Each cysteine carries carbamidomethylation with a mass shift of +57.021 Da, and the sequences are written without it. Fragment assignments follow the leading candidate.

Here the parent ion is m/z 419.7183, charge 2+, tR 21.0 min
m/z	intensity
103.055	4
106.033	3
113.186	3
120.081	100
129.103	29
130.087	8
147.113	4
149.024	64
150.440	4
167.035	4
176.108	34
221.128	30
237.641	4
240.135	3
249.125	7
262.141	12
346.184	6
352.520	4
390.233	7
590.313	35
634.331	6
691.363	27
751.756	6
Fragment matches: y1 = 147.113; y2 = 262.141; y3 = 390.233; y5 = 590.313; y6 = 691.363; y6²⁺ = 346.184; b2 = 249.125; y1-H2O = 129.103; y1-NH3 = 130.087; a2 = 221.128; imm F = 120.081
Best hit: FTAEKDK
Estimated probability: 99%
Precursor mass error: -1.4 ppm | Share of listed intensity explained: 66% | Bond coverage: 5 of 6 | Protein: Male fertility factor kl3 (kl-3, A8Y5B7) | Species: Drosophila melanogaster | Order not shown by the fragments: A3-E4

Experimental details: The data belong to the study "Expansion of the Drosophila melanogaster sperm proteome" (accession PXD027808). This sample is of Drosophila melanogaster origin. The sample: strain: w1118; material: sperm from seminal vesicles; time: 7 days old; medium: cornmeal medium. Digestion enzyme: trypsin. Instrument: Q Exactive.